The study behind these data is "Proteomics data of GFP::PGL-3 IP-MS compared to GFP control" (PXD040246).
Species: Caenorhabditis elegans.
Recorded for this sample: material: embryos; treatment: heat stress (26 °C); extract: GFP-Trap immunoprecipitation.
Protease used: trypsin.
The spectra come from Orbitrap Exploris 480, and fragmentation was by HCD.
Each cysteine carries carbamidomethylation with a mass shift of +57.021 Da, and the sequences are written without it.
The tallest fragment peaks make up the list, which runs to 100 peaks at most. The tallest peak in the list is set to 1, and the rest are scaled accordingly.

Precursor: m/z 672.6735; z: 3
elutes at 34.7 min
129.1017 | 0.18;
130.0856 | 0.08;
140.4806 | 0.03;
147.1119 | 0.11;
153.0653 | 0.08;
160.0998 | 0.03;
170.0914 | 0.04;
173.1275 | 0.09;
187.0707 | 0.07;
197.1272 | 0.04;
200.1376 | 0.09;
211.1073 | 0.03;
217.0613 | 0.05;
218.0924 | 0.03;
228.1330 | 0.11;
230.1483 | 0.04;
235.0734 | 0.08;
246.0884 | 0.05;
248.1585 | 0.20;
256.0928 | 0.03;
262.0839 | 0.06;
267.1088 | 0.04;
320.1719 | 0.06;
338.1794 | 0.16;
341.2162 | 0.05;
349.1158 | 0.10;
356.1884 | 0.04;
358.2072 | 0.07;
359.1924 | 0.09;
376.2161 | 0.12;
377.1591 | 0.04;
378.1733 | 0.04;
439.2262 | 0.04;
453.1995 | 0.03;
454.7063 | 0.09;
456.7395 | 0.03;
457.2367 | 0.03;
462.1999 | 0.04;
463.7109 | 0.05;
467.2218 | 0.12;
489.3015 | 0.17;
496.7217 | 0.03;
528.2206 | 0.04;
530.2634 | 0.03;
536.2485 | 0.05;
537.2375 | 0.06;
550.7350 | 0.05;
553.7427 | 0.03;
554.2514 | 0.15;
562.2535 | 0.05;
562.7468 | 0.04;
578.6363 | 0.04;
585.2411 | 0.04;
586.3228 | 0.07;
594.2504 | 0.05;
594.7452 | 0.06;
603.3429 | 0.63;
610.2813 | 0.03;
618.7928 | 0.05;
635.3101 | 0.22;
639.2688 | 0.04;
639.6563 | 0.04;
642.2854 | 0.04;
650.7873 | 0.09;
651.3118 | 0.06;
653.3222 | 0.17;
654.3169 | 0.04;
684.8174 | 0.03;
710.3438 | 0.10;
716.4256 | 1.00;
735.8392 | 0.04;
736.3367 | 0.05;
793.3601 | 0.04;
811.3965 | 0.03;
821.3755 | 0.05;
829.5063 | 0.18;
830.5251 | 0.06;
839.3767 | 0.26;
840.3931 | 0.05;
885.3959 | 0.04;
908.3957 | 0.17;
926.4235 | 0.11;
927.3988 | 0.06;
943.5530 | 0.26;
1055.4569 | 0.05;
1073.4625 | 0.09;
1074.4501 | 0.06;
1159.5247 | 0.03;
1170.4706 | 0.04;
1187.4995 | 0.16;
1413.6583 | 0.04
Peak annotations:
716.4256: y6
603.3429: y5
943.5530: y8
839.3767: b8
635.3101: b6-H2O
248.1585: y2
129.1017: y1-H2O
829.5063: y7
653.3222: b6
489.3015: y4
908.3957: b9-H2O
338.1794: b3
1187.4995: b11
554.2514: b5
467.2218: b4
376.2161: y3
147.1119: y1
228.1330: internal-NL
926.4235: b9
349.1158: internal-SM(ox)N
710.3438: b7
454.7063: b9-H2O++
173.1275: a2
359.1924: y3-NH3
200.1376: internal-NL-CO
1073.4625: b10
650.7873: b12++
235.0734: internal-SM(ox)
130.0856: y1-NH3
358.2072: y3-H2O
187.0707: internal-GE
586.3228: y5-NH3
262.0839: internal-M(ox)N
320.1719: b3-H2O
341.2162: internal-NLI
217.0613: internal-SM(ox)-H2O
594.2504: b11++
821.3755: b8-H2O
463.7109: b9++
536.2485: b5-H2O
1170.4706: b11-NH3
356.1884: internal-NLQ
585.2411: b11-H2O++
528.2206: b10-H2O++
230.1483: y2-H2O
267.1088: internal-HE
439.2262: a4
642.2854: b12-NH3++
1413.6583: b13
462.1999: internal-SM(ox)NL
457.2367: internal-NLQT
ID: SIHESVGESM(ox)NLINLQTK [0.99]
Chemical formula: C84H142N24O31S
Calculated mass: 2014.9994 Da
Share of listed intensity explained: 79%
Organism: Caenorhabditis elegans
Neutral mass: 2014.999 Da